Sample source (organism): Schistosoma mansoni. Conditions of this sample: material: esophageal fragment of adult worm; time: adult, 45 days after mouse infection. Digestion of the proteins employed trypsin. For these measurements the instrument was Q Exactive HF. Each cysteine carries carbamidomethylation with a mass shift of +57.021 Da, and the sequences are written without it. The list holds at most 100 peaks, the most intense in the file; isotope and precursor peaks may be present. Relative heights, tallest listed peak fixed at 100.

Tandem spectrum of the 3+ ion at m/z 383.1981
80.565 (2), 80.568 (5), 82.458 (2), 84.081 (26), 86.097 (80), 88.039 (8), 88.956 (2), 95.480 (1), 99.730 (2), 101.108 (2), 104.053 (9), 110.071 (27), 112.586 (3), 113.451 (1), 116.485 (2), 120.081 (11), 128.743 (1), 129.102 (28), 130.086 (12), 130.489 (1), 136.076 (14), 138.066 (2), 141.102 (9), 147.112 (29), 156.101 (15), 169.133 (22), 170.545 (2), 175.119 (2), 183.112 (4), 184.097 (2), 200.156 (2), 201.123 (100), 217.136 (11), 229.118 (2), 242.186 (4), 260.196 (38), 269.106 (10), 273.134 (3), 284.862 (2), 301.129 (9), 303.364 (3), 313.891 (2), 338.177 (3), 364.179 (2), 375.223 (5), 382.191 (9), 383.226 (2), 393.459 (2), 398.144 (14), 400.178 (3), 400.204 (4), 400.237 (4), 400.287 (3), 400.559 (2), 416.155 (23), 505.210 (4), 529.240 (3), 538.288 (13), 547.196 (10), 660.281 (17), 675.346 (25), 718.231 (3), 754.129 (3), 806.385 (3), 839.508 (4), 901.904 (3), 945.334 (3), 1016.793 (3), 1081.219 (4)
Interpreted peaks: 147.112 y1 +K, 260.196 y2 +L, 375.223 y3 +D, 538.288 y4 +Y, 675.346 y5 +H, 338.177 y5 2+, 806.385 y6 +M, 229.118 b2 +DI, 129.102 y1-H2O, 130.086 y1-NH3, 242.186 y2-H2O, 88.039 a1, 201.123 a2, 269.106 internal MH, 273.134 internal HY-CO, 301.129 internal HY, 382.191 internal LMH, 416.155 internal HYD, 529.240 internal HYDL, 547.196 internal MHYD, 84.081 K-NH3 immonium, 86.097 L/I immonium, 101.108 K immonium, 104.053 M immonium, 110.071 H immonium, 136.076 Y immonium
Best match: DILMHYDLK
ID confidence: 99%
Next best: -
Chemical formula: C52H82N12O15S | Cleavages seen: 7 of 8 | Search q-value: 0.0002 | Organism: Schistosoma mansoni | Measured neutral mass: 1146.572 Da | Residues whose order the peaks leave open: D1-I2